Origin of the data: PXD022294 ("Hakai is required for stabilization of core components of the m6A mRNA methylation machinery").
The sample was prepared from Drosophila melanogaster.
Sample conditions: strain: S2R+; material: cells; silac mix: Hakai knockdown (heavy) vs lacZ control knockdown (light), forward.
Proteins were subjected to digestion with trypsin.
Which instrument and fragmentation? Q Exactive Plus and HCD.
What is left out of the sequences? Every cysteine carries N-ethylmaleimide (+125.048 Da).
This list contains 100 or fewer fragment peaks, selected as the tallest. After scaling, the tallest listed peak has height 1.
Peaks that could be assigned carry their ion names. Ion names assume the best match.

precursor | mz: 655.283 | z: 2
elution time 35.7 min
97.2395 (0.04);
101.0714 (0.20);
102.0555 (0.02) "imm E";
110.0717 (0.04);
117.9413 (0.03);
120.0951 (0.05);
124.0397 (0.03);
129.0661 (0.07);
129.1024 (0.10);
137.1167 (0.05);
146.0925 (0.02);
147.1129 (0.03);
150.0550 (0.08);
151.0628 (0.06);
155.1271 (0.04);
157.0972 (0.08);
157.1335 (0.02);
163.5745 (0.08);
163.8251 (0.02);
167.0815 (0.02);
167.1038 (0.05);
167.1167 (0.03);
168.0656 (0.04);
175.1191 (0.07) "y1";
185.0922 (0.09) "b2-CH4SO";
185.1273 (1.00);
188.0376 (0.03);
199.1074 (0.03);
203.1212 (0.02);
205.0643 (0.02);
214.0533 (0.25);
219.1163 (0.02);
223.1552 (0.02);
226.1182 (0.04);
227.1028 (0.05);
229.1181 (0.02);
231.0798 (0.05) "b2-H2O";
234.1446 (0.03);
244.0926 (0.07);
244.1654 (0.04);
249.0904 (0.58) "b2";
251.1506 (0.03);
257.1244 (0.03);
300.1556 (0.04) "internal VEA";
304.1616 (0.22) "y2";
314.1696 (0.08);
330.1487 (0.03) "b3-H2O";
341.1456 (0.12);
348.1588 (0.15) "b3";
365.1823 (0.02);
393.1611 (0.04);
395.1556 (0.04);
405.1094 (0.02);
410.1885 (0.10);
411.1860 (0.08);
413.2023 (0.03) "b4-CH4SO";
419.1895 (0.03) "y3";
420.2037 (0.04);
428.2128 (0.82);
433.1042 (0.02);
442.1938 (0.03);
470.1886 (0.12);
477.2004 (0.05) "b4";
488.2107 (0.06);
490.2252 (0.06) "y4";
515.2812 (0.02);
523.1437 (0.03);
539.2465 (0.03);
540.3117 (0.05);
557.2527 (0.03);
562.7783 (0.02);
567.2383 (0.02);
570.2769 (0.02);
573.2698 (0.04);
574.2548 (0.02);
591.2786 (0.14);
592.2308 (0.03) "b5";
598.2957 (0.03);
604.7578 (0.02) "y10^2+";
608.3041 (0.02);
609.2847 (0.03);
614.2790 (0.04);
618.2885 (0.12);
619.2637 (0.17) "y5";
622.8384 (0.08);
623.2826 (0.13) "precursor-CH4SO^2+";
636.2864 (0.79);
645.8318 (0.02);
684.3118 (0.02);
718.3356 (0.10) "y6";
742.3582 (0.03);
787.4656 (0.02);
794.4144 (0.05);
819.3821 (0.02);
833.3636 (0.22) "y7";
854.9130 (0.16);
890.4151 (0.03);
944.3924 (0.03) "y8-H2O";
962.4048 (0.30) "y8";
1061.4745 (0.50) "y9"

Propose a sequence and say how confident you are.
#1 TM[Oxidation]VEDVEADER, 99%

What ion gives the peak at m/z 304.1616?
m/z 304.1616 corresponds to y2, i.e. the last 2 residues (ER), charge 1+.

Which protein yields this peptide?
DNA primase large subunit (Prim2, Q9VPH2), residues 247 to 257.

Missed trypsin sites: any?
No site was missed.